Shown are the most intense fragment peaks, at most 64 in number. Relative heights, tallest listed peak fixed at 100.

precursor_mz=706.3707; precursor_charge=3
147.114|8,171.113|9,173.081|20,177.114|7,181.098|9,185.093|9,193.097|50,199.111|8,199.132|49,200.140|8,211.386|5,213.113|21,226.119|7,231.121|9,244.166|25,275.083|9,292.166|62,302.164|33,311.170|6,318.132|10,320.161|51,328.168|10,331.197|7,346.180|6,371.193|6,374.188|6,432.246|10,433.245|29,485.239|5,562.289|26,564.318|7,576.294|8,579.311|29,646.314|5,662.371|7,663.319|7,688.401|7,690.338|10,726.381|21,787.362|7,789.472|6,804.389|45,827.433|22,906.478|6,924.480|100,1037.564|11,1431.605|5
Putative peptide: [+57.0215]-YVIEQGGLYLPTFFTSPK
How sure: moderate
Ion assignments: y8 at 924.480; a2 at 292.166; b2 at 320.161; a1 at 193.097; b7 at 804.389; y5 at 579.311; b3 at 433.245; b4 at 562.289; y2 at 244.166; y7 at 827.433; y6 at 726.381; y9 at 1037.564; b5 at 690.338; y4 at 432.246; int. SP at 185.093; int. GL at 171.113; y1 at 147.114; b7-NH3 at 787.362; y3 at 331.197; y8-H2O at 906.478; int. IEQ at 371.193

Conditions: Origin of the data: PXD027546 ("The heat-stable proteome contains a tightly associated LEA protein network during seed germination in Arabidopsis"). Sample species: Arabidopsis thaliana. Heat-stable protein fraction (95 °C, 10 min); filter-aided urea digestion with trypsin/Lys-C; C18 desalting; nanoLC on a PepMap C18 25 cm column with a 120 min gradient; Q Exactive HF, data-dependent top-10 positive-mode acquisition. Digestion of the proteins employed trypsin. The mass spectrometer used was Q Exactive HF, with HCD as the fragmentation method.